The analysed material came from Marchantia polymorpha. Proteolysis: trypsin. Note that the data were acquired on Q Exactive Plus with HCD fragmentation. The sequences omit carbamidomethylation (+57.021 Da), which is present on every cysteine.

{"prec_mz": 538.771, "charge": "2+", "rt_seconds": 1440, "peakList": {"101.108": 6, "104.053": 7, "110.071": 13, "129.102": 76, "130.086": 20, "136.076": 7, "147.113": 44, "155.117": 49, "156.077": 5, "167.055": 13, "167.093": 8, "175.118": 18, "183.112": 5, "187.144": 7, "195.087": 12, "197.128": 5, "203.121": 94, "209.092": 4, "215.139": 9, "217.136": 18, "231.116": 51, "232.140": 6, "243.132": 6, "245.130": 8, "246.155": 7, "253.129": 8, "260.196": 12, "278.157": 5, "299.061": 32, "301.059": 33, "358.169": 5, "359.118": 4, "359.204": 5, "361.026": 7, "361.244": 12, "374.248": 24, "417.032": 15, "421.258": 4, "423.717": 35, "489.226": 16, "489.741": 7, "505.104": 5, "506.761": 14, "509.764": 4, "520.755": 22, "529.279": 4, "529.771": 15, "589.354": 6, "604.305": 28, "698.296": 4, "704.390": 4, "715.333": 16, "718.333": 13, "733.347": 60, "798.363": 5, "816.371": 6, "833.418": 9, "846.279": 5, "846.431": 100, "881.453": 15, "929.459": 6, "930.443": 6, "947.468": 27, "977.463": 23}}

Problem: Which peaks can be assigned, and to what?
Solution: 147.113 -> y1 +K, 374.248 -> y3 +AR, 604.305 -> y5 +DD, 733.347 -> y6 +E, 846.431 -> y7 +L, 423.717 -> y7^2, 977.463 -> y8 +M, 231.116 -> b2 +VM, 930.443 -> b8, 129.102 -> y1-H2O, 130.086 -> y1-NH3, 715.333 -> y6-H2O, 358.169 -> y6-H2O^2, 203.121 -> a2, 529.771 -> prec-H2O^2, 215.139 -> internal-LE-CO, 217.136 -> internal-ML-CO, 243.132 -> internal-LE, 245.130 -> internal-ML, 101.108 -> imm. K, 104.053 -> imm. M

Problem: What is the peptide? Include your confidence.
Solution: VMLEDDARK
Est. probability: 99%
Probable co-eluting peptide: KNEDLDTLK [z=2] - 260.196 -> y2, 361.244 -> y3, 589.354 -> y5, 816.371 -> b7, 833.418 -> y7, 929.459 -> b8, 947.468 -> y8